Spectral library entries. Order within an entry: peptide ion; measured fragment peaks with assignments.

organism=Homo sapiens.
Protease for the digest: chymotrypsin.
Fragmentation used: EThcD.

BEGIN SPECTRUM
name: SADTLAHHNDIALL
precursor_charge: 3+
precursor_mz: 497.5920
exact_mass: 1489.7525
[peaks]
132.102 26 = y1
148.513 11
178.313 100
239.103 10
263.142 16
291.130 9 = c3
348.192 22
382.254 11
383.266 33
392.178 14 = c4
488.236 9 = b5
491.923 9
505.262 12 = c5
565.309 13
576.300 24 = c6
596.790 19 = c11++
601.327 12 = z11++
601.830 14 = z11++ M+1
623.795 15 = b12++
632.309 43 = c12++
636.846 10
658.843 10 = z12++
659.344 16
659.432 11
664.044 11
666.845 14 = y12++
678.395 16
680.337 84 = b13++
688.850 59 = c13++
694.357 12 = z13++
710.348 12
713.359 38 = c7
716.378 32
754.374 16
772.471 15
779.419 35 = z7
845.425 9
850.420 12 = c8
861.487 9
878.511 30
916.477 30 = z8
964.460 23 = c9
976.455 9
976.550 23
977.458 21
977.544 28
979.481 10
987.515 13 = z9
992.571 12
993.487 16
993.574 40
994.371 50
994.481 27
994.573 46
996.064 20
1035.476 9
1079.486 18 = c10
1100.601 25 = z10
1192.570 11 = c11
1201.645 11 = z11
1202.655 17 = z11+H
1264.611 11
1378.697 10
1432.758 15
END SPECTRUM
Match confidence: very high

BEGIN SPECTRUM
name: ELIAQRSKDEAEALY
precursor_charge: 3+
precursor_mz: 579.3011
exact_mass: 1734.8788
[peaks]
148.507 21
148.514 28
148.516 29
178.310 34
178.317 54
182.081 30 = y1
261.171 21
280.097 19
342.203 44
355.071 22
357.068 27
430.231 48
444.282 25 = c4
518.330 49
544.296 34
558.290 27
563.075 22
572.342 33 = c5
573.633 22
647.372 29
671.388 30
694.364 67 = c12++
696.850 38
727.374 42
727.914 25
728.441 52 = c6
729.881 52 = c13++
739.374 25 = z13++
768.903 21 = b14-H2O++
777.911 30 = b14++
778.414 37 = b14++ M+1
786.424 44 = c14++
786.953 24
787.452 37
794.399 57
795.916 28 = z14++
815.477 31 = c7
817.442 27
831.904 22
838.944 36
875.415 33
922.429 38 = z8
976.464 40
1009.462 55 = z9
1042.645 21
1129.725 27
1140.574 38
1156.712 38
1157.132 23
1157.604 100
1157.717 78
1159.585 34
1165.565 52 = z10
1193.557 33
1217.597 20
1293.618 35 = z11
1387.714 29 = c12
1393.700 20
1431.687 33
1458.760 28 = c13
1588.790 21
1589.796 33
1663.801 22
1677.884 20
END SPECTRUM
Match confidence: very high